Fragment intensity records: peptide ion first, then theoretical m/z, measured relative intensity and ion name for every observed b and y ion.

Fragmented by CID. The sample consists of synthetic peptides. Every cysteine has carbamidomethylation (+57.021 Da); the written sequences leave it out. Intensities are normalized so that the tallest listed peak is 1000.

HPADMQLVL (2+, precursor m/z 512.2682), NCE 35
(211.095,3) b(4)++
(231.170,28) y(2)
(235.119,1) b(2)
(276.615,1) b(5)++
(306.156,1) b(3)
(344.254,6) y(3)
(397.187,121) b(7)++
(421.183,1) b(4)
(446.721,1000) b(8)++
(472.313,3) y(4)
(552.224,2) b(5)
(603.353,1) y(5)
(680.282,19) b(6)
(718.380,1) y(6)
(789.417,1) y(7)
(793.366,167) b(7)
(886.470,1) y(8)
(892.435,48) b(8)

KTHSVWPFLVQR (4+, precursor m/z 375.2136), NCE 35
(123.074,1) b(3)+++
(152.085,3) b(4)+++
(152.092,3) y(2)++
(175.119,68) y(1)
(184.108,1) b(3)++
(185.108,16) b(5)+++
(201.627,163) y(3)++
(230.150,2) b(2)
(247.134,3) b(6)+++
(258.169,125) y(4)++
(277.158,7) b(5)++
(279.485,21) b(7)+++
(303.178,372) y(2)
(328.508,131) b(8)+++
(366.203,93) b(9)+++
(367.209,61) b(3)
(370.198,1) b(6)++
(380.229,2) y(6)++
(399.226,201) b(10)+++
(402.246,705) y(3)
(418.724,319) b(7)++
(423.568,2) y(10)+++
(441.912,22) b(11)+++
(454.241,4) b(4)
(457.251,10) y(11)+++
(473.269,9) y(7)++
(492.259,1000) b(8)++
(515.330,273) y(4)
(548.801,483) b(9)++
(553.309,3) b(5)
(566.319,5) y(9)++
(598.335,20) b(10)++
(662.364,4) b(11)++
(662.398,4) y(5)
(685.372,1) y(11)++
(739.389,2) b(6)
(759.451,1) y(6)
(983.510,1) b(8)

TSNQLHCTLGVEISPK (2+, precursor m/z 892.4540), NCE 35
(303.130,6) b(3)
(331.198,133) y(3)
(431.188,51) b(4)
(444.282,129) y(4)
(472.277,4) y(9)++
(528.251,7) b(9)++
(544.273,86) b(5)
(552.292,16) y(10)++
(556.761,25) b(10)++
(573.324,171) y(5)
(606.296,9) b(11)++
(620.821,92) y(11)++
(672.393,90) y(6)
(677.363,63) y(12)++
(681.331,289) b(6)
(727.359,17) b(13)++
(729.414,372) y(7)
(741.393,54) y(13)++
(770.875,29) b(14)++
(798.414,321) y(14)++
(819.401,49) b(15)++
(841.362,269) b(7)
(841.930,269) y(15)++
(842.498,262) y(8)
(942.410,160) b(8)
(943.546,385) y(9)
(1055.494,290) b(9)
(1103.577,795) y(10)
(1112.515,122) b(10)
(1211.584,327) b(11)
(1240.635,1000) y(11)
(1340.626,332) b(12)
(1353.719,289) y(12)
(1453.710,438) b(13)
(1481.778,13) y(13)
(1540.742,363) b(14)
(1595.821,3) y(14)
(1637.795,35) b(15)

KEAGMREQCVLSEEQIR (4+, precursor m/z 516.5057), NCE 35
(165.095,1) b(3)++
(175.119,65) y(1)
(208.634,10) y(3)++
(225.120,5) b(6)+++
(258.145,12) b(2)
(259.126,17) b(5)++
(268.134,8) b(7)+++
(273.156,20) y(4)++
(288.203,153) y(2)
(329.182,11) b(3)
(337.176,12) b(6)++
(337.677,50) y(5)++
(364.164,64) b(9)+++
(381.193,185) y(6)++
(386.203,12) b(4)
(397.187,314) b(10)+++
(401.697,39) b(7)++
(416.262,156) y(3)
(434.881,520) b(11)+++
(437.735,77) y(7)++
(465.727,42) b(8)++
(487.269,123) y(8)++
(516.260,1) y(12)+++
(517.244,1) b(5)
(545.304,401) y(4)
(545.742,401) b(9)++
(549.920,158) b(14)+++
(559.940,17) y(13)+++
(567.285,13) y(9)++
(595.276,1000) b(10)++
(602.626,118) y(15)+++
(630.301,124) b(16)+++
(631.314,123) y(10)++
(645.640,107) y(16)+++
(651.818,619) b(11)++
(673.345,10) b(6)
(674.347,143) y(5)
(695.334,152) b(12)++
(759.856,123) b(13)++
(761.379,565) y(6)
(802.388,4) b(7)
(824.377,22) b(14)++
(839.406,2) y(13)++
(874.463,104) y(7)
(888.406,47) b(15)++
(903.435,4) y(15)++
(930.446,1) b(8)
(973.531,1) y(8)
(1090.477,1) b(9)

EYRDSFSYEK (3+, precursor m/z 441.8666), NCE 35
(147.113,47) y(1)
(220.113,20) y(3)++
(225.111,1) b(3)++
(263.629,237) y(4)++
(276.155,37) y(2)
(282.624,1) b(4)++
(293.113,21) b(2)
(326.140,5) b(5)++
(337.163,170) y(5)++
(380.679,21) y(6)++
(399.674,27) b(6)++
(439.219,1) y(3)
(449.214,1) b(3)
(516.243,20) y(8)++
(524.722,3) b(8)++
(526.251,1000) y(4)
(564.241,3) b(4)
(589.243,8) b(9)++
(597.775,5) y(9)++
(651.273,4) b(5)
(673.319,94) y(5)
(760.351,4) y(6)
(798.342,4) b(6)
(875.378,1) y(7)
(885.374,1) b(7)
(1031.479,2) y(8)

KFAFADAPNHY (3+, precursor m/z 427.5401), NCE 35
(160.074,1) y(2)++
(174.108,1) b(3)++
(182.081,44) y(1)
(217.095,2) y(3)++
(247.642,4) b(4)++
(265.622,440) y(4)++
(276.171,12) b(2)
(283.160,58) b(5)++
(301.140,157) y(5)++
(319.140,20) y(2)
(340.674,93) b(6)++
(347.208,46) b(3)
(358.654,85) y(6)++
(376.192,522) b(7)++
(394.172,16) y(7)++
(433.183,272) y(3)
(467.706,9) y(8)++
(481.740,4) b(9)++
(494.276,153) b(4)
(530.236,1000) y(4)
(550.270,51) b(10)++
(565.313,133) b(5)
(576.759,21) y(10)++
(601.273,68) y(5)
(680.340,335) b(6)
(716.300,43) y(6)
(751.377,187) b(7)
(787.337,1) y(7)
(848.430,1) b(8)
(934.405,1) y(8)

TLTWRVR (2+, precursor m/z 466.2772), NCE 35
(175.119,778) y(1)
(215.139,434) b(2)
(274.187,286) y(2)
(308.688,210) y(4)++
(316.187,116) b(3)
(329.687,24) b(5)++
(359.211,1000) y(5)++
(379.221,31) b(6)++
(415.753,542) y(6)++
(430.288,177) y(3)
(502.266,34) b(4)
(616.368,359) y(4)
(658.367,678) b(5)
(717.415,759) y(5)
(757.436,690) b(6)
(830.500,13) y(6)

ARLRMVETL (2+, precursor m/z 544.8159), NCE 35
(228.146,81) b(2)
(233.150,185) y(2)
(249.169,90) b(4)++
(314.689,95) b(5)++
(341.230,82) b(3)
(362.192,27) y(3)
(364.223,108) b(6)++
(428.745,1000) b(7)++
(431.247,60) y(7)++
(461.261,128) y(4)
(479.269,681) b(8)++
(497.331,120) b(4)
(509.297,147) y(8)++
(592.301,15) y(5)
(628.371,16) b(5)
(727.440,17) b(6)
(748.402,59) y(6)
(856.482,24) b(7)
(861.486,248) y(7)
(957.530,23) b(8)

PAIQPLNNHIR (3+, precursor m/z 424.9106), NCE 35
(169.097,536) b(2)
(175.119,154) y(1)
(213.135,120) y(3)++
(270.156,102) y(4)++
(282.181,253) b(3)
(288.203,152) y(2)
(327.178,121) y(5)++
(410.240,736) b(4)
(432.246,898) y(7)++
(493.264,102) b(9)++
(496.275,206) y(8)++
(507.293,366) b(5)
(539.305,287) y(4)
(549.806,61) b(10)++
(552.817,894) y(9)++
(588.336,1000) y(10)++
(620.377,73) b(6)
(653.348,678) y(5)
(734.420,30) b(7)
(766.432,44) y(6)
(848.462,31) b(8)
(863.485,556) y(7)

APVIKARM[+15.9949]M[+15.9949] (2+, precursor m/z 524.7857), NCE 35
(166.053,83) y(1)
(169.097,191) b(2)
(268.166,515) b(3)
(313.089,67) y(2)
(334.665,80) y(5)++
(368.745,20) b(7)++
(381.250,513) b(4)
(391.207,330) y(6)++
(440.741,470) y(7)++
(442.263,302) b(8)++
(469.190,264) y(3)
(489.267,857) y(8)++
(509.345,164) b(5)
(540.227,873) y(4)
(580.382,125) b(6)
(668.322,1000) y(5)
(736.483,125) b(7)
(781.406,727) y(6)
(880.474,214) y(7)
(883.518,141) b(8)
(977.527,7) y(8)

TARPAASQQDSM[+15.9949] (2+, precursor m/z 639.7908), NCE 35
(253.085,146) y(2)
(329.193,805) b(3)
(368.112,253) y(3)
(426.246,20) b(4)
(496.171,320) y(4)
(497.283,506) b(5)
(513.752,26) b(10)++
(553.748,748) y(10)++
(557.268,208) b(11)++
(568.320,1000) b(6)
(589.267,36) y(11)++
(624.229,220) y(5)
(655.352,310) b(7)
(711.261,597) y(6)
(782.299,193) y(7)
(783.411,879) b(8)
(853.336,13) y(8)
(911.469,379) b(9)
(950.388,900) y(9)
(1026.496,458) b(10)
(1106.490,39) y(10)
(1113.528,453) b(11)

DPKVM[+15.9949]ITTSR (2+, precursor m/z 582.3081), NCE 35
(175.119,1) y(1)
(213.087,1) b(2)
(262.151,1) y(2)
(289.169,1) y(5)++
(294.147,1) b(5)++
(341.182,3) b(3)
(363.199,2) y(3)
(412.221,1) y(7)++
(440.250,5) b(4)
(451.736,2) b(8)++
(464.246,4) y(4)
(476.268,43) y(8)++
(495.252,1) b(9)++
(524.795,1000) y(9)++
(577.330,2) y(5)
(587.286,1) b(5)
(700.370,1) b(6)
(724.366,14) y(6)
(801.417,2) b(7)
(823.434,15) y(7)
(902.465,1) b(8)
(951.529,1) y(8)
(989.497,1) b(9)
(1048.582,1) y(9)

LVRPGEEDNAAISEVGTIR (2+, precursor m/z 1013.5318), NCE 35
(288.203,3) y(2)
(369.261,90) b(3)
(389.251,5) y(3)
(446.272,33) y(4)
(466.314,5) b(4)
(523.335,18) b(5)
(541.267,17) b(10)++
(545.341,220) y(5)
(576.786,12) b(11)++
(633.328,16) b(12)++
(652.378,178) b(6)
(674.383,24) y(6)
(676.844,5) b(13)++
(687.847,2) y(13)++
(741.365,15) b(14)++
(752.368,2) y(14)++
(761.415,101) y(7)
(780.879,3) y(15)++
(781.420,126) b(7)
(819.410,4) b(16)++
(829.405,83) y(16)++
(869.934,17) b(17)++
(874.499,67) y(8)
(896.447,1000) b(8)
(945.536,90) y(9)
(956.990,20) y(18)++
(1016.573,18) y(10)
(1081.527,44) b(10)
(1130.616,942) y(11)
(1152.564,80) b(11)
(1245.643,165) y(12)
(1265.648,124) b(12)
(1352.680,30) b(13)
(1374.686,195) y(13)
(1481.723,259) b(14)
(1503.729,15) y(14)
(1560.750,19) y(15)
(1580.792,68) b(15)
(1637.813,20) b(16)
(1657.803,325) y(16)
(1738.861,18) b(17)
(1851.945,77) b(18)